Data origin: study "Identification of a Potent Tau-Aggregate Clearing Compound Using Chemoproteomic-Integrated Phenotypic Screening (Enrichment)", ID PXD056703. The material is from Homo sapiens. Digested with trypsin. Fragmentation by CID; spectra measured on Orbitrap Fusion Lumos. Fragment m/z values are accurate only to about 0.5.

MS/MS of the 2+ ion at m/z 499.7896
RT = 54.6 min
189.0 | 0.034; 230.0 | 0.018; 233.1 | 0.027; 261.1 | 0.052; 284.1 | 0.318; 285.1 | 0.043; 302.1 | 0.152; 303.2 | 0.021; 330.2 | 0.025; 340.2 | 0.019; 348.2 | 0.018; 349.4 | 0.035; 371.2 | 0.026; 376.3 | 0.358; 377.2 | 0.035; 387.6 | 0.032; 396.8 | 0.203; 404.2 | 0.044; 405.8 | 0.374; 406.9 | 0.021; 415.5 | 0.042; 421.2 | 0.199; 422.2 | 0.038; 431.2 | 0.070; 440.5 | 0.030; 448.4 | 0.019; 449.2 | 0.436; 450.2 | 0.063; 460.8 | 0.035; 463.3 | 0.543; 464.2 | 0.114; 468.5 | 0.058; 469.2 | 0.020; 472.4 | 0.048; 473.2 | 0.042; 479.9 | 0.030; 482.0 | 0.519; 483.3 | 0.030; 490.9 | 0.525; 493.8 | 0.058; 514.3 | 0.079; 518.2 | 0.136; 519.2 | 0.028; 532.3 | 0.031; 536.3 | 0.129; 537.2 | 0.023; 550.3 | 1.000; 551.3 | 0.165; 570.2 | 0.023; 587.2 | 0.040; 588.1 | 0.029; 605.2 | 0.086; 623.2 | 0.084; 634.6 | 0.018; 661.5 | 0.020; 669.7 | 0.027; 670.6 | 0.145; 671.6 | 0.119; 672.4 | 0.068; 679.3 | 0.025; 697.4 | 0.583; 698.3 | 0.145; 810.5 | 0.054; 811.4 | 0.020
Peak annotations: y1 = 376.3, y2 = 463.3, y3 = 550.3, y4 = 697.4, y5 = 810.5, y5^2 = 405.8, b2 = 189.0, b3 = 302.1, b4 = 449.2, b5 = 536.3, b6 = 623.2, y3-H2O = 532.3, y4-H2O = 679.3, y5-H2O^2 = 396.8, b3-H2O = 284.1, b4-H2O = 431.2, b5-H2O = 518.2, b6-H2O = 605.2, a4 = 421.2, parent-H2O^2 = 490.9, y1 iso1 = 377.2, b4 iso1 = 450.2, y2 iso1 = 464.2, b5-H2O iso1 = 519.2, b5 iso1 = 537.2, y3 iso1 = 551.3, y4 iso1 = 698.3, y5 iso1 = 811.4
Peptide candidates:
- TSLFSSK(tmt), 0.98
Chemical formula: C42[13C]4H76N9[15N]O14
Precursor mass error: -0.1 ppm
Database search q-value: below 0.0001